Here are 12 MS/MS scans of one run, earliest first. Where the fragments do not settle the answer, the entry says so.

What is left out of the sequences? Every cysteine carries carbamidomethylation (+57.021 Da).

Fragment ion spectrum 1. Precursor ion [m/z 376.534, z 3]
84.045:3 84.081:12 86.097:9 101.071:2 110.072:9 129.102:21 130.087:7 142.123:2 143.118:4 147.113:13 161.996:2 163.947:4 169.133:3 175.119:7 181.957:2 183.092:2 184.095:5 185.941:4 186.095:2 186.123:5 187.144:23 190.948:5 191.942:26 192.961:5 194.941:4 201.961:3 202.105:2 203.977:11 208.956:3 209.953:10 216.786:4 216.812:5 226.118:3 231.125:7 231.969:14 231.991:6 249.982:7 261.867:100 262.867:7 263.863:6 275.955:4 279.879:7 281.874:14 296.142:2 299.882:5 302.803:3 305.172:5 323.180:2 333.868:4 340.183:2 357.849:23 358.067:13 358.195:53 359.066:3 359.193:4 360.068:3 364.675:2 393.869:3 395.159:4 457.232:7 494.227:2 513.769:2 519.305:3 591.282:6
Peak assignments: -
Proposed peptide: none found

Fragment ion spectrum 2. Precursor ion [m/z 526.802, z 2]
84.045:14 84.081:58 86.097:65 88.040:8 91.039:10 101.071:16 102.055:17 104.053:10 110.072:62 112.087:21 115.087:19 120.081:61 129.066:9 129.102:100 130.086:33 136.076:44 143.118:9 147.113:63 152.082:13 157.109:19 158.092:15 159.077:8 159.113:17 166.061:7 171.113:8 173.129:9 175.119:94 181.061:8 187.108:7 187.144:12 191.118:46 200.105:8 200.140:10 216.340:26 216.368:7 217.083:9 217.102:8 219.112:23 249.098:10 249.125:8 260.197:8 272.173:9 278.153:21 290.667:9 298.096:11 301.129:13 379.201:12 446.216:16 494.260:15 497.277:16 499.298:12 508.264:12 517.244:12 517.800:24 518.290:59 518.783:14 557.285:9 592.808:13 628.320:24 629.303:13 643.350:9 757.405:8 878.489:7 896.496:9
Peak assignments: -
Proposed peptide: no reliable match

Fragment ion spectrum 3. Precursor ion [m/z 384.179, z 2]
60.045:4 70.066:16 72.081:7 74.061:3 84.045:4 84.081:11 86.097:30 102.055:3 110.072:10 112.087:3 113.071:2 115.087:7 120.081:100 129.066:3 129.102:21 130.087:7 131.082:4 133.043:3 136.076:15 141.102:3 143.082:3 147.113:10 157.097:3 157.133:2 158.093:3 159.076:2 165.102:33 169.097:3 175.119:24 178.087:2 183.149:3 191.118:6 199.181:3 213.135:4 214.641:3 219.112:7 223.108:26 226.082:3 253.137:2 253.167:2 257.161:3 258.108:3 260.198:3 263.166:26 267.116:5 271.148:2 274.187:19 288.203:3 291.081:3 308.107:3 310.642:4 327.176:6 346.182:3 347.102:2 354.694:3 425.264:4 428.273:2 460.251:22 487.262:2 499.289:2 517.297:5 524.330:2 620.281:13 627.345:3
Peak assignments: -
Proposed peptide: not identified

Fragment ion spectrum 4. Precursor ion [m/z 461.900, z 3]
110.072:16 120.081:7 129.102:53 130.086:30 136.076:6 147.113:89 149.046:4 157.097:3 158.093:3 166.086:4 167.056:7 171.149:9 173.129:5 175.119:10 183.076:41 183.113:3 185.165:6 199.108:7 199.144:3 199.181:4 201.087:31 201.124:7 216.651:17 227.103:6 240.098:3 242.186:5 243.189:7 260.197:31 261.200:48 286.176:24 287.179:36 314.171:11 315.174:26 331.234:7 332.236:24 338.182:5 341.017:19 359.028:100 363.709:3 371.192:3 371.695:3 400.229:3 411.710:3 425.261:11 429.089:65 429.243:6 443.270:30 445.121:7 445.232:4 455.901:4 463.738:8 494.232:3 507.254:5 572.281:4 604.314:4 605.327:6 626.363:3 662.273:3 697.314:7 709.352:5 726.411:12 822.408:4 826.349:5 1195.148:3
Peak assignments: -
Proposed peptide: no confident match

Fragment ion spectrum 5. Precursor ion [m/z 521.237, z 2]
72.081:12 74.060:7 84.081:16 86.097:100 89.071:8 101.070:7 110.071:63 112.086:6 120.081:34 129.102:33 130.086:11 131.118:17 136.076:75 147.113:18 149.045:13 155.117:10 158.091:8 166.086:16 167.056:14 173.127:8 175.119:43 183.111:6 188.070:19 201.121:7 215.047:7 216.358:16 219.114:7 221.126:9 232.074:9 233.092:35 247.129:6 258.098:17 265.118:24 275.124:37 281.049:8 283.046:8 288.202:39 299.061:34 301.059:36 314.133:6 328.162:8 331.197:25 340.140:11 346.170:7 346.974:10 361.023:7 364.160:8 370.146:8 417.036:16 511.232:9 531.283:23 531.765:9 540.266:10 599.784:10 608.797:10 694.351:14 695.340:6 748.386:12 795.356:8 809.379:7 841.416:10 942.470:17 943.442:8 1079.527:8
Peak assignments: -
Proposed peptide: none found

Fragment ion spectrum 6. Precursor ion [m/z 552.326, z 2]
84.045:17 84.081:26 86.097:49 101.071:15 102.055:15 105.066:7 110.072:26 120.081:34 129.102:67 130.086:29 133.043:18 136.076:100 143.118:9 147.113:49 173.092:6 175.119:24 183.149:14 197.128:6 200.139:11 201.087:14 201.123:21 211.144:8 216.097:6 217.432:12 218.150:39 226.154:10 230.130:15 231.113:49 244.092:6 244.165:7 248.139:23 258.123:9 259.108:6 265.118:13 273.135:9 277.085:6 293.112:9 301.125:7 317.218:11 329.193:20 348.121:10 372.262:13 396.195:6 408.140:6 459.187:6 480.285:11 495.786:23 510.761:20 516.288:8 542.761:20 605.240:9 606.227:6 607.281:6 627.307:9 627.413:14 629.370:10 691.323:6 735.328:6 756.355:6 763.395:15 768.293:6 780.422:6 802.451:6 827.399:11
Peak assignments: -
Proposed peptide: no reliable match

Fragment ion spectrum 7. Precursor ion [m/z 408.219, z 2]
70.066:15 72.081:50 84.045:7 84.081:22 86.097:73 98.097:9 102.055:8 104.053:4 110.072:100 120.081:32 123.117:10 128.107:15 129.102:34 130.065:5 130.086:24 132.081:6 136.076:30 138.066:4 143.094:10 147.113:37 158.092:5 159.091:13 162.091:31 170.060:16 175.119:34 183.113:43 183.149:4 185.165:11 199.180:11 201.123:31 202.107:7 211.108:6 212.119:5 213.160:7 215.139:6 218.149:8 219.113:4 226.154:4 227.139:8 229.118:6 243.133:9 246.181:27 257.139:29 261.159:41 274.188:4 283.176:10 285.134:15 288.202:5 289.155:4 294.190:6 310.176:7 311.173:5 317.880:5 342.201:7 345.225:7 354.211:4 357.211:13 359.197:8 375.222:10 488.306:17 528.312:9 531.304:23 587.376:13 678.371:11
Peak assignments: -
Proposed peptide: not identified

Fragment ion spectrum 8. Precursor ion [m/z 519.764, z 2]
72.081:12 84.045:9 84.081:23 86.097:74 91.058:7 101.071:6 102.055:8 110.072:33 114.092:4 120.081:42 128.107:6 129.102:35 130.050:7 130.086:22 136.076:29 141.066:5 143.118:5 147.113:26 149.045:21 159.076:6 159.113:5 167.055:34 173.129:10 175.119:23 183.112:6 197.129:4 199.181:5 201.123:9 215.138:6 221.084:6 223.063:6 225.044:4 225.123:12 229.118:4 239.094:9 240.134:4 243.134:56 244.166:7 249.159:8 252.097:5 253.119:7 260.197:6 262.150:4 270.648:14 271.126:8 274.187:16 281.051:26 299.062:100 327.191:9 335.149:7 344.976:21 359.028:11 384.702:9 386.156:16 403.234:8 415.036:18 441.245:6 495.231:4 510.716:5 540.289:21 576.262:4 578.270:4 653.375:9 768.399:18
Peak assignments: -
Proposed peptide: no reliable match

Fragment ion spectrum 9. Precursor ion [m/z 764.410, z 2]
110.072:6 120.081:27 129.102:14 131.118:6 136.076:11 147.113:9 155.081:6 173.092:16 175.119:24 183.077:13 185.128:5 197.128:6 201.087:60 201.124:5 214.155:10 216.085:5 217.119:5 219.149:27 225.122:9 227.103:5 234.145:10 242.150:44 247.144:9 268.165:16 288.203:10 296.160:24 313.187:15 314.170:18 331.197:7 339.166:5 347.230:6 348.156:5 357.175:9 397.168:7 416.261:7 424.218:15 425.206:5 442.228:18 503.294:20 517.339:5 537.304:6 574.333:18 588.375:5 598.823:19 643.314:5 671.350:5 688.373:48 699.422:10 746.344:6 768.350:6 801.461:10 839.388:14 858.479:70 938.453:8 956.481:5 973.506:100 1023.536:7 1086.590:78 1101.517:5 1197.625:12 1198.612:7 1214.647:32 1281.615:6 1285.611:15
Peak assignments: -
Proposed peptide: unassigned

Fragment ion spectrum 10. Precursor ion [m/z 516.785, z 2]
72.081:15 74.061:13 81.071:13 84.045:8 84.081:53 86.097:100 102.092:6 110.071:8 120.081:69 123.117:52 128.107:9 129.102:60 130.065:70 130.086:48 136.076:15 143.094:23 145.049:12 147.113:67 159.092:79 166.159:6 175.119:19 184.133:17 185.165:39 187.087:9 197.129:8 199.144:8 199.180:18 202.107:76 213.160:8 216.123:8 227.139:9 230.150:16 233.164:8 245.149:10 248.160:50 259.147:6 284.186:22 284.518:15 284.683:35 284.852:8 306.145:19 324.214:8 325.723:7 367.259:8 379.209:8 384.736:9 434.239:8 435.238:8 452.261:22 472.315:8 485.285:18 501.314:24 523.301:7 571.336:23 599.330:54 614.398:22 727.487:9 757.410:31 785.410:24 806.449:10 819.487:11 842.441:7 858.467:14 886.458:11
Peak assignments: -
Proposed peptide: no confident match

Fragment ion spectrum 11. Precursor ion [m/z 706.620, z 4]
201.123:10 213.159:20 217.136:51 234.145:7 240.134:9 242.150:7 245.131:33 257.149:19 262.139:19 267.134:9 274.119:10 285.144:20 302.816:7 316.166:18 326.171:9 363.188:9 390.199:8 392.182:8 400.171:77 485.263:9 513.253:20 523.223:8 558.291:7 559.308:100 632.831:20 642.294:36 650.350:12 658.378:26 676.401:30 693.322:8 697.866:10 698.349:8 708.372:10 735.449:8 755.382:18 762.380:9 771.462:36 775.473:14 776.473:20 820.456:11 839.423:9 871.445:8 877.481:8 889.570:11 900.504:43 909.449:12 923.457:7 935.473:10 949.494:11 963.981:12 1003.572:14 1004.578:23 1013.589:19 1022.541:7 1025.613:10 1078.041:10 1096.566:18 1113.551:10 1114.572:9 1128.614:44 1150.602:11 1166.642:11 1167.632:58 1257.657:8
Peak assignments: -
Proposed peptide: unknown
Several fragments fit a peptide of similar m/z: FPAFELGFLQKD [z=2] - 245.131 b2; 262.139 y2; 316.166 b3; 390.199 y3; 650.350 y5; 762.380 b7; 820.456 y7; 909.449 b8; 949.494 y8; 1022.541 b9; 1096.566 y9

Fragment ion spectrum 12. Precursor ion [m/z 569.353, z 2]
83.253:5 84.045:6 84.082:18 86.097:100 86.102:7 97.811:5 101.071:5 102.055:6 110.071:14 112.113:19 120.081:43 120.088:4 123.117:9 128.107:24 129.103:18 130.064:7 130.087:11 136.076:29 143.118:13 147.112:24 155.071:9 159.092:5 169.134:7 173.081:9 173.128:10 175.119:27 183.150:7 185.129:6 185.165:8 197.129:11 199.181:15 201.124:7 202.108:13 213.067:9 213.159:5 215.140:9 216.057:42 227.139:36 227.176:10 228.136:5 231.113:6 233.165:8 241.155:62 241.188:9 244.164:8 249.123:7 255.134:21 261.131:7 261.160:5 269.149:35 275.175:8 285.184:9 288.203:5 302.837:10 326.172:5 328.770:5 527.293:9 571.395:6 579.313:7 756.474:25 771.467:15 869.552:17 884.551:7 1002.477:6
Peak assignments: -
Proposed peptide: none found

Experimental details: Derived from Mus musculus. Sample conditions: strain: C57BL/6; material: jejunum enterocytes. Digestion: trypsin. Fragmentation used: HCD.